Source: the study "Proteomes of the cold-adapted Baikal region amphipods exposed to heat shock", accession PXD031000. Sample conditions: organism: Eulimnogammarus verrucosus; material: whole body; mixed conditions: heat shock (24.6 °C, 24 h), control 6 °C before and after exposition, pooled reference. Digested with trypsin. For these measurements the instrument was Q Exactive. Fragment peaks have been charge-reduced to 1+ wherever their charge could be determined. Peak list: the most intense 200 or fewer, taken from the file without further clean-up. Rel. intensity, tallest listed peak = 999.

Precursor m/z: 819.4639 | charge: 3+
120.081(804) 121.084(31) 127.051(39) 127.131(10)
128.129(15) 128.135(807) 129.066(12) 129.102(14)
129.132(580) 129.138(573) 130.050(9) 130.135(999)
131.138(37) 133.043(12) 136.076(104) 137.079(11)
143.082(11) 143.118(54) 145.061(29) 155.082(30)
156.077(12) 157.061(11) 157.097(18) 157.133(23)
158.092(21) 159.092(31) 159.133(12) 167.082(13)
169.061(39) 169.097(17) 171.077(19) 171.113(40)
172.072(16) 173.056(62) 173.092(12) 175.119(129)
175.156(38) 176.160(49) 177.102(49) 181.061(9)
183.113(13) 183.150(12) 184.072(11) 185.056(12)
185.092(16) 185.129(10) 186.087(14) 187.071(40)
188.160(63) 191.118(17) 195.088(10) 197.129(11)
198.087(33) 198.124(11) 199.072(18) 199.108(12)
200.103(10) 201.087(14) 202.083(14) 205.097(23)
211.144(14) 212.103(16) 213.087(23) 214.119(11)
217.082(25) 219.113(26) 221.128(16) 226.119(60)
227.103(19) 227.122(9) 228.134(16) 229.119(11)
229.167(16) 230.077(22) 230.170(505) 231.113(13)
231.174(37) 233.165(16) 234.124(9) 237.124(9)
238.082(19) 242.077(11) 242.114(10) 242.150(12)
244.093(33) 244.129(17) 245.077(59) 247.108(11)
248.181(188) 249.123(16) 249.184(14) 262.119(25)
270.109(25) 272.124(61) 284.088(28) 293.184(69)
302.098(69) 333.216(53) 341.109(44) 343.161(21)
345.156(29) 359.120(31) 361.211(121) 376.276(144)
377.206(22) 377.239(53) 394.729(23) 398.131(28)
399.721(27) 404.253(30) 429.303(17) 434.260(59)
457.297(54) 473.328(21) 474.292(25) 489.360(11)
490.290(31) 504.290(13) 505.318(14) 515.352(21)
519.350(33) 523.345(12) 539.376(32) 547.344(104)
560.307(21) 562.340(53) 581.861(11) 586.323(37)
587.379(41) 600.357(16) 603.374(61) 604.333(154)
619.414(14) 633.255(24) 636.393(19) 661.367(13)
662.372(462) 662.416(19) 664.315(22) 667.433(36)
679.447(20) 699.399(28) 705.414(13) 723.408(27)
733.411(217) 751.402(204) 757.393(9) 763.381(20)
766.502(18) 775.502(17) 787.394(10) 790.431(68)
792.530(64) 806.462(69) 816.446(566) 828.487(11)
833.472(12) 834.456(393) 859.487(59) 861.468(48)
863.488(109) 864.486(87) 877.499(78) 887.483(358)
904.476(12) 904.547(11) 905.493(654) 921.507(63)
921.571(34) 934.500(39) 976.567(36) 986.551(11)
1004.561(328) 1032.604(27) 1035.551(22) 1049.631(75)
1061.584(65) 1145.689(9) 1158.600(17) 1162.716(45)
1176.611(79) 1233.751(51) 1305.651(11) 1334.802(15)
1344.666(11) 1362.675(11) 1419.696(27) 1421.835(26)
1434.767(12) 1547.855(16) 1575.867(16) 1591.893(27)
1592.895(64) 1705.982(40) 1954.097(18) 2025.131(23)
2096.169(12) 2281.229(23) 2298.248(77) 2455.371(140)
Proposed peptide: [TMT6plex]-MAATFIGNSTAIQEIFK[TMT6plex]R (50%); or [TMT6plex]-MAATFIGNSTAIQELFK[TMT6plex]R (50%)
Leucine and isoleucine cannot be told apart here.
Precursor neutral mass: 2455.370 Da
Peaks accounted for, taking the likeliest candidate: 120.081 F immonium, 121.084 F immonium iso1, 127.131 reporter, 128.129 reporter, 128.135 reporter, 129.132 reporter, 129.138 reporter, 130.135 reporter, 131.138 reporter, 158.092 y1-17, 175.119 y1, 226.119 AAT-18 internal, 227.122 AAT-18 internal iso1, 230.170 intact tag, 231.174 intact tag iso1, 244.129 AAT internal, 333.216 a1, 361.211 b1, 404.253 a2, 515.352 y2-17, 581.861 y7^2, 586.323 b4-18, 604.333 b4, 662.416 y3-17, 679.447 y3, 699.399 y17^3, 723.408 a5, 751.402 b5, 775.502 y4-17, 792.530 y4, 904.547 y5-17, 921.507 b7, 921.571 y5, 1004.561 y16-17^2, 1032.604 y6-17, 1035.551 b8, 1049.631 y6, 1145.689 y7-17, 1162.716 y7, 1233.751 y8, 1334.802 y9, 1421.835 y10, 1575.867 y12-17, 1592.895 y12, 1705.982 y13, 1954.097 y15, 2025.131 y16, 2096.169 y17